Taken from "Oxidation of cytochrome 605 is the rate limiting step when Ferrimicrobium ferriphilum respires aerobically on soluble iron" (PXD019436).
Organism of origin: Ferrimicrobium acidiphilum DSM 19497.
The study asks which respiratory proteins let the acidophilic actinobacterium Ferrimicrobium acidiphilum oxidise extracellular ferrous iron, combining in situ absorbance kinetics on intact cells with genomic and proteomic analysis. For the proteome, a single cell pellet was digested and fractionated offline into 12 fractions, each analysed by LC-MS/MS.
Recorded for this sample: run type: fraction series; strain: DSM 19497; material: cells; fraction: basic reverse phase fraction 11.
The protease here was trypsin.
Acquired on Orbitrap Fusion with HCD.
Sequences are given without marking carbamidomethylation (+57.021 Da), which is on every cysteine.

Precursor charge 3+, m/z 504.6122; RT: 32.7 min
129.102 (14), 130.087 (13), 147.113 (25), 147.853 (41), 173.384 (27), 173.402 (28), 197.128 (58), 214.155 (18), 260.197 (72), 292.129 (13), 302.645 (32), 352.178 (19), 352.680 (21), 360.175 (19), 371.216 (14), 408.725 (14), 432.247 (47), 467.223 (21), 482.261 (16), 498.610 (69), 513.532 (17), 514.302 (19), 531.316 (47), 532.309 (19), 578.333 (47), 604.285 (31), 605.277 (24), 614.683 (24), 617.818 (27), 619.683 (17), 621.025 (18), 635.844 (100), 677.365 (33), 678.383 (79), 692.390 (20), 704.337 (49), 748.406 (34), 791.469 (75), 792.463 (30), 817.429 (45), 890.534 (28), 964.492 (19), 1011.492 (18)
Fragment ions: y(1)-H2O 129.102; y(1)-NH3 130.087; y(1) 147.113; a(2) 214.155; y(2) 260.197; b(6)-H2O++ 302.645; b(7)-H2O++ 352.178; b(8)-H2O++ 408.725; y(4) 432.247; b(5)-H2O 467.223; b(9)-H2O++ 482.261; parent-H2O+++ 498.610; y(9)++ 514.302; y(5) 531.316; y(11)++ 578.333; b(6)-H2O 604.285; b(12)-H2O++ 617.818; y(12)++ 635.844; y(6) 678.383; y(13)++ 692.390; b(7)-NH3 704.337; y(7) 791.469; b(8)-NH3 817.429; y(8) 890.534; b(9)-NH3 964.492
Candidate: QLDGAHVLFVGDLK, secure
Modified residues: none
Matched intensity: 68%
From protein: Aspartate carbamoyltransferase (pyrB, A0A0D8FSD5)
Residues: 156-169